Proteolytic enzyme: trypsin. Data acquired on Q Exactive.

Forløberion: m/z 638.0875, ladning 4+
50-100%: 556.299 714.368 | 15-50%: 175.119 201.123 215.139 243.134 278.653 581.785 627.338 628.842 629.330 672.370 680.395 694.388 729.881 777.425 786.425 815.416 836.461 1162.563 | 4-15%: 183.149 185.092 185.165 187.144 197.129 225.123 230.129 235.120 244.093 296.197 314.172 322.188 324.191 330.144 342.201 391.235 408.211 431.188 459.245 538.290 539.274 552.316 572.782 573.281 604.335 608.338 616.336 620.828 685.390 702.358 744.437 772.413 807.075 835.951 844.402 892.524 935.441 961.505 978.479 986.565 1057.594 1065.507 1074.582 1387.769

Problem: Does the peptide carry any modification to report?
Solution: Modifications to report: none.

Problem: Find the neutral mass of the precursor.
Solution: Take the m/z, subtract 1.00728, multiply what remains by 4, and you get 2548.321 Da.

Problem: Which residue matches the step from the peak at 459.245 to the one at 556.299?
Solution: The two peaks differ by 97.054; this matches proline (P), residue mass 97.053.

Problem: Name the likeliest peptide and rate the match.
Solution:
- VTITHLLNHTSGIPSYTSAPHFR (prob. 99%)

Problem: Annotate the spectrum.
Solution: 175.119 -> y1 +R; 322.188 -> y2 +F; 459.245 -> y3 +H; 230.129 -> y3^2+; 556.299 -> y4 +P; 278.653 -> y4^2+; 627.338 -> y5 +A; 314.172 -> y5^2+; 714.368 -> y6 +S; 815.416 -> y7 +T; 408.211 -> y7^2+; 978.479 -> y8 +Y; 1065.507 -> y9 +S; 1162.563 -> y10 +P; 581.785 -> y10^2+; 201.123 -> b2 +VT; 552.316 -> b5 +ITH; 892.524 -> b8 +LLN; 1387.769 -> b13; 694.388 -> b13^2+; 786.425 -> b15^2+ +PS; 538.290 -> y4-H2O; 539.274 -> y4-NH3; 572.782 -> y10-H2O^2+; 296.197 -> b3-H2O; 628.842 -> b12-H2O^2+; 629.330 -> b12-NH3^2+; 777.425 -> b15-H2O^2+; 185.092 -> internal-PS; 187.144 -> internal-TI-CO; 197.129 -> internal-TI-H2O; 215.139 -> internal-TI; 235.120 -> internal-PH; 573.281 -> y10-H2O^2+ isotope